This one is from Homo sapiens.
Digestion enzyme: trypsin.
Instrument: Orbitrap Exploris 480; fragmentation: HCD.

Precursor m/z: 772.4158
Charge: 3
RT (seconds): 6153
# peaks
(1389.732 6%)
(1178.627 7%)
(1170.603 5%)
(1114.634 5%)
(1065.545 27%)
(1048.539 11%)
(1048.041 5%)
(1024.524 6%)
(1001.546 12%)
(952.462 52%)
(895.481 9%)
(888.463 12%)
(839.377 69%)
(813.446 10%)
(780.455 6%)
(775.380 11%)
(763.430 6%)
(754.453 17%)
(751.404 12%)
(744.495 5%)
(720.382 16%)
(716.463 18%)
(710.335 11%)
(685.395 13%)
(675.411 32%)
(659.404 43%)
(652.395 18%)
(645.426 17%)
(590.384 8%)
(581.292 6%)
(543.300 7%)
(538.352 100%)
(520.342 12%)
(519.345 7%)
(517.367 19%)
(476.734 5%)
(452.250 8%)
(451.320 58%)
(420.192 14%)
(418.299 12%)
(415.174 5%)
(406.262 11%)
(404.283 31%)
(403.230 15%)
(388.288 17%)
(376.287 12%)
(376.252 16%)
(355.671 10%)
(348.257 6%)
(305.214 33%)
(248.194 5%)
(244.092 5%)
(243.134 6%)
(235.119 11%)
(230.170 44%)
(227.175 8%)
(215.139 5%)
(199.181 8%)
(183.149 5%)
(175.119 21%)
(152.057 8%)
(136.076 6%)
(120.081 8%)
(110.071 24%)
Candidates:
  [TMTpro]-M[Oxidation]EEEILLLEDQNSK[TMTpro], very strong, 99%
Elemental formula: C87[13C]14H169N19[15N]4O35S; Precursor mass error: +1.4 ppm; Intensity explained: 45%; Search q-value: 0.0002; Protein's organism: Homo sapiens; Precursor neutral mass: 2314.226 Da; Order not fixed by the main ion series: none
Peaks accounted for: whole tag 305.214 | y1 451.320 | b1 452.250 | y2-H2O 520.342 | y2 538.352 | b2 581.292 | y3 652.395 | b3 710.335 | y4-NH3 763.430 | b4-CH4SO 775.380 | y4 780.455 | b4 839.377 | b5-CH4SO 888.463 | y5 895.481 | b5 952.462 | b6-CH4SO 1001.546 | y6 1024.524 | b6 1065.545 | b7-CH4SO 1114.634 | b7 1178.627